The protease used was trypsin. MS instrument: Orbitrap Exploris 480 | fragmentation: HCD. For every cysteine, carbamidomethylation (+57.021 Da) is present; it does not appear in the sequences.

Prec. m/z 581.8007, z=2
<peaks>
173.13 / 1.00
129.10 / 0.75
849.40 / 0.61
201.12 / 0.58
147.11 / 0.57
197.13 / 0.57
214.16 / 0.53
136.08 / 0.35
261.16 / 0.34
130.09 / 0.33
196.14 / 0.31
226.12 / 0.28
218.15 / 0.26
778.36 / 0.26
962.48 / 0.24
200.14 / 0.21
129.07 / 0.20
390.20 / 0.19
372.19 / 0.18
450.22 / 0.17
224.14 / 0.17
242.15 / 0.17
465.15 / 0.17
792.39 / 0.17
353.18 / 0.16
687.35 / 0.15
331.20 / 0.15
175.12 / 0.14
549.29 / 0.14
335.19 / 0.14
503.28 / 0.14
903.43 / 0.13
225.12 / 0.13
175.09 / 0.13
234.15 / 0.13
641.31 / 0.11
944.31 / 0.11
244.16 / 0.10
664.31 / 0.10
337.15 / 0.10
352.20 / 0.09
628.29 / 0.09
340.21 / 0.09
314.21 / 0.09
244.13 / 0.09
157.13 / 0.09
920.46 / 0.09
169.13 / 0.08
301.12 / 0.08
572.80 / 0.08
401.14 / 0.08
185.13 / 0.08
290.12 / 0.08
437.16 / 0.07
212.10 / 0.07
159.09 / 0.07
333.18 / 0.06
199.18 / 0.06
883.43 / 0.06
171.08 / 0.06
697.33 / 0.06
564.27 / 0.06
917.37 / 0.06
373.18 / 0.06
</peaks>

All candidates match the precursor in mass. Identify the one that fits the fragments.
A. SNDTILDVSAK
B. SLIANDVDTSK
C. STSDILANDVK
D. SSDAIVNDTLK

Answer B: SLIANDVDTSK. Ion types: b and y; matched: 2 for A, 11 for B, 1 for C and 1 for D.

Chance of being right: 99%
Identified fragments: 129.10: y_1-H2O+; 130.09: y_1-NH3+; 147.11: y_1+; 173.13: a_2+; 201.12: b_2+; 234.15: y_2+; 301.12: int AND; 314.21: b_3+; 335.19: y_3+; 450.22: y_4+; 549.29: y_5+; 572.80: precursor-H2O++; 664.31: y_6+; 778.36: y_7+; 849.40: y_8+; 962.48: y_9+